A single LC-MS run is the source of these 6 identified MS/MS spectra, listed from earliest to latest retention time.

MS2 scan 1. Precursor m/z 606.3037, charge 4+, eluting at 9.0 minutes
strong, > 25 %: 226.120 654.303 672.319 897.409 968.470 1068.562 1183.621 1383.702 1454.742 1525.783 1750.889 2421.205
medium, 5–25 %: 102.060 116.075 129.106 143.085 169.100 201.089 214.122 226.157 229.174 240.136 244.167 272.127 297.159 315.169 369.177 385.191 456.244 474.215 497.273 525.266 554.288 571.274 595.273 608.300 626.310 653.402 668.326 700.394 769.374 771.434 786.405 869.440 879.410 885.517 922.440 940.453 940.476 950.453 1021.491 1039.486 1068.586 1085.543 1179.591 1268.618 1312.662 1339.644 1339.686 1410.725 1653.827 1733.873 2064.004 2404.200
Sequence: TPKESEPQAAAEPAEAKEGKEKP
Estimated confidence: 99%
What each peak is: y1 = 116.075, internal-PA = 169.100, internal-AE = 201.089, internal-AAA = 214.122, internal-PQ = 226.120, y2-18 = 226.157, y2 = 244.167, internal-AAE = 272.127, internal-PQA = 297.159, internal-KEG = 315.169, internal-AAEP = 369.177, b7^2 = 385.191, b4 = 456.244, internal-KESE = 474.215, internal-PAEAK = 497.273, b5-18 = 525.266, internal-PKESE = 571.274, internal-PAEAKE = 626.310, b6-18 = 654.303, internal-PKESEP = 668.326, b6 = 672.319, b7 = 769.374, y8-17 = 869.440, b8-18 = 879.410, b8 = 897.409, y18^2 = 940.476, b9-18 = 950.453, b9 = 968.470, b10-18 = 1021.491, b10 = 1039.486, y10-18 = 1068.562, y11 = 1183.621, y12 = 1312.662, y13 = 1383.702, y14 = 1454.742, y15 = 1525.783, y16 = 1653.827, y17-17 = 1733.873, y17 = 1750.889

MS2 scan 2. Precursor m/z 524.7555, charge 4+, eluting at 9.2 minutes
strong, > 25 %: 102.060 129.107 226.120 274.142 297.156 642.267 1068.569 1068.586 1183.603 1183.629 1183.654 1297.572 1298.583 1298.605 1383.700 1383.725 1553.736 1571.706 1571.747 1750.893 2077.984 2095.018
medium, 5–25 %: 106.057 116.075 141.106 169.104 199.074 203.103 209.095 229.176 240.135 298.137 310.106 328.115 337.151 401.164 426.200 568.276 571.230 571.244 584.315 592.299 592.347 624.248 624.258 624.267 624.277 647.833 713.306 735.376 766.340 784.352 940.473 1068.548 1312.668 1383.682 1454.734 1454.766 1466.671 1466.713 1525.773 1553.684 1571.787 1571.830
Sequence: ESEPQAAAEPAEAKEGKEKP
Estimated confidence: 90%
What each peak is: b2-18 = 199.074, internal-PQA = 297.156, internal-AEP = 298.137, b3-18 = 328.115, internal-EPQA = 426.200, internal-PQAAAE = 568.276, b5 = 571.230, y17^3 = 584.315, b6-18 = 624.258, b6 = 642.267, y12-18^2 = 647.833, b7 = 713.306, b8-18 = 766.340, b8 = 784.352, y18^2 = 940.473, y10-18 = 1068.569, y11 = 1183.629, y12 = 1312.668, y13 = 1383.700, y14 = 1454.734, y15 = 1525.773, y17 = 1750.893

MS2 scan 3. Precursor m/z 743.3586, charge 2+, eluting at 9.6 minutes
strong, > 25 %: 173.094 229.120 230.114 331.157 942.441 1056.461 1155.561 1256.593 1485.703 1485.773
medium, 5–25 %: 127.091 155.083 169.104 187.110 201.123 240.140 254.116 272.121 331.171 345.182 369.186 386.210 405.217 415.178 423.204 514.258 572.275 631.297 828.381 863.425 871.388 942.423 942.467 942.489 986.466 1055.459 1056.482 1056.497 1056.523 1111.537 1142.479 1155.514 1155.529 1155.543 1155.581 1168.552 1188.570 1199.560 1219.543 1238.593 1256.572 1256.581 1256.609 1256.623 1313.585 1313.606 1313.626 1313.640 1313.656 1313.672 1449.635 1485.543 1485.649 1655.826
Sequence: VEGEKGAEAANVTGPG
Estimated confidence: 99%
What each peak is: y2-18 = 155.083, y2 = 173.094, a2 = 201.123, b2 = 229.120, y3 = 230.114, internal-AEA-18 = 254.116, internal-AEA = 272.121, y4 = 331.157, b4 = 415.178, b9 = 871.388, b10 = 942.441, b11 = 1056.497, b12 = 1155.561, b13-18 = 1238.593, b13 = 1256.609, b14 = 1313.640, p = 1485.703

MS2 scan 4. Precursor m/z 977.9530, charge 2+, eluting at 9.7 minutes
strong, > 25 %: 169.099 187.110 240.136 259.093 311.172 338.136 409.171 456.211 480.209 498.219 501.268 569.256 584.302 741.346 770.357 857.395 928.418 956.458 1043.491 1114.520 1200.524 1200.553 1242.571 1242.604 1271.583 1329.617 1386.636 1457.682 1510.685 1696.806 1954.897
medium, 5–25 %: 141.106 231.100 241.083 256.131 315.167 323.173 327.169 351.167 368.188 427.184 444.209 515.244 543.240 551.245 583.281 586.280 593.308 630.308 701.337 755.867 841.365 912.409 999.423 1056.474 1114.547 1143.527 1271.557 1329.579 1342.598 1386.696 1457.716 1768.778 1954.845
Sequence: EEPAAAGSGAASPSAAEKGEPA
Estimated confidence: 99%
What each peak is: y2-18 = 169.099, y2 = 187.110, a2 = 231.100, internal-PAA = 240.136, b2-18 = 241.083, internal-ASP = 256.131, b2 = 259.093, internal-PAAA = 311.172, internal-EKG = 315.167, internal-AASP = 327.169, b3-18 = 338.136, internal-PAAAG = 368.188, b4-18 = 409.171, b4 = 427.184, internal-EKGE = 444.209, internal-PSAAE = 456.211, b5-18 = 480.209, b5 = 498.219, y5 = 501.268, b6-18 = 551.245, b6 = 569.256, y13-18^2 = 584.302, y13^2 = 593.308, y6 = 630.308, y7 = 701.337, y18-18^2 = 755.867, b9 = 770.357, b10 = 841.365, b11 = 912.409, y10 = 956.458, b12 = 999.423, y11 = 1043.491, y12 = 1114.547, y14 = 1242.604, y15 = 1329.617, y16 = 1386.636, y17 = 1457.682, y18-18 = 1510.685, y20 = 1696.806, b20 = 1768.778, p = 1954.897

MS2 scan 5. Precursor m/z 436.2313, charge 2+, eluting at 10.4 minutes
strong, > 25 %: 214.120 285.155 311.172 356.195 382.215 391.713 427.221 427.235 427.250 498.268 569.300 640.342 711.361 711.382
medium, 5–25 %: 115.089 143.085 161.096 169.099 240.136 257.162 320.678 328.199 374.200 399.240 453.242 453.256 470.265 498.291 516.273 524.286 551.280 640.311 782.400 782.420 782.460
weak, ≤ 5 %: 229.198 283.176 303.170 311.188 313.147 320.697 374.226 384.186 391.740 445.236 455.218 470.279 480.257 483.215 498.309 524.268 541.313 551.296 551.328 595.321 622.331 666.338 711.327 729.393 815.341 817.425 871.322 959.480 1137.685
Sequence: AAAAAAAAAAAA
Estimated confidence: 95%
What each peak is: a2 = 115.089, b2 = 143.085, y2 = 161.096, b3 = 214.120, a4 = 257.162, b4 = 285.155, y4 = 303.170, a5 = 328.199, b5 = 356.195, y5 = 374.200, a6 = 399.240, b6 = 427.235, y6 = 445.236, a7 = 470.279, b7-18 = 480.257, b7 = 498.268, y7 = 516.273, a8 = 541.313, b8-18 = 551.296, b8 = 569.300, b9-18 = 622.331, b9 = 640.342, b10 = 711.382, y10 = 729.393, b11 = 782.420

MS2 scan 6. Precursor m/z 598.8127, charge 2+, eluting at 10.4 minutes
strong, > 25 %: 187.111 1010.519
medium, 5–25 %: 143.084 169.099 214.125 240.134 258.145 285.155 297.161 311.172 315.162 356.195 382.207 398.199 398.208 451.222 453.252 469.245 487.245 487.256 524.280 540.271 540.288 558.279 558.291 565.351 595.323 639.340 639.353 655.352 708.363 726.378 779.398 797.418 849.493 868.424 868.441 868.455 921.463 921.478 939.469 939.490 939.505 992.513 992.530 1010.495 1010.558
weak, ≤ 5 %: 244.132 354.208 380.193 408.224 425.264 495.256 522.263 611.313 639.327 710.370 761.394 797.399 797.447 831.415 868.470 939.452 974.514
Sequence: AAATTAAPAAAAAPA
Estimated confidence: 99%
What each peak is: b2 = 143.084, y2-18 = 169.099, y2 = 187.111, b3 = 214.125, y3-18 = 240.134, internal-AAT = 244.132, y3 = 258.145, internal-AAAA = 285.155, b4-18 = 297.161, y4-18 = 311.172, b4 = 315.162, internal-PAAAA = 382.207, b5-18 = 398.199, internal-PAAAAA = 453.252, b6-18 = 469.245, b6 = 487.256, b7-18 = 540.271, b7 = 558.291, y8 = 639.340, b8 = 655.352, b9-18 = 708.363, y9 = 710.370, b9 = 726.378, b10-18 = 779.398, b10 = 797.418, b11 = 868.455, b12-18 = 921.478, b12 = 939.490, b13-18 = 992.513, b13 = 1010.519

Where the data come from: The sample was prepared from Homo sapiens. The sample: run type: fraction series; strain: IHW09090; material: HLA-homozygous B lymphoblastoid cells; medium: RPMI with 15% fetal bovine serum and sodium pyruvate; extract: HLA-DQ-bound peptides (SPVL3 antibody affinity eluate); fraction: RP-HPLC fraction 15. Was there a digestion step? No, the peptides were measured without protease treatment. Measurements were performed with TripleTOF 5600 as the instrument.